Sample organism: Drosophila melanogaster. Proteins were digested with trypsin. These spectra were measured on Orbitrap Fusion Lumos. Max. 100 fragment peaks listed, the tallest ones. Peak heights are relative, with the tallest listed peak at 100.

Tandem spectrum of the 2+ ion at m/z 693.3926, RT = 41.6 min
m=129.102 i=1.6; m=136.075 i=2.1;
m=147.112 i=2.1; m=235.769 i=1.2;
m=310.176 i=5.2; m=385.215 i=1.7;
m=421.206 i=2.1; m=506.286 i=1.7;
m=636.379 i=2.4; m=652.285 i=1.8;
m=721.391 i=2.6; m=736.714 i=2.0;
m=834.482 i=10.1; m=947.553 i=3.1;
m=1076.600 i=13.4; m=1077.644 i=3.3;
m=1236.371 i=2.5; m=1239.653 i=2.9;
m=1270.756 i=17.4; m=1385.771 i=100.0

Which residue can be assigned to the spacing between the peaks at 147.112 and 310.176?
That is a gap of 163.064, so it matches tyrosine (Y) (residue mass 163.063).

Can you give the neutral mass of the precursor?
1384.771 Da, calculated as (m/z − 1.00728) × 2.

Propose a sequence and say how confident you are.
DLRPAPALIEYK
Reliability: high

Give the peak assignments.
y1-H2O 129.102, Y immonium 136.075, y1 147.112, y2 310.176, b3 385.215, y3-H2O 421.206, b7 721.391, b8 834.482, b9 947.553, b10 1076.600, b11 1239.653, y11 1270.756, precursor 1385.771

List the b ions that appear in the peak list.
b3, b7, b8, b9, b10 and b11.

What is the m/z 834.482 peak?
The signal at m/z 834.482 corresponds to b8, namely the first 8 residues (DLRPAPAL), charge 1+.

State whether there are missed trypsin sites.
None present.

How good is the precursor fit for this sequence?
Calculation gives m/z 693.3930, hence an error of -0.6 ppm.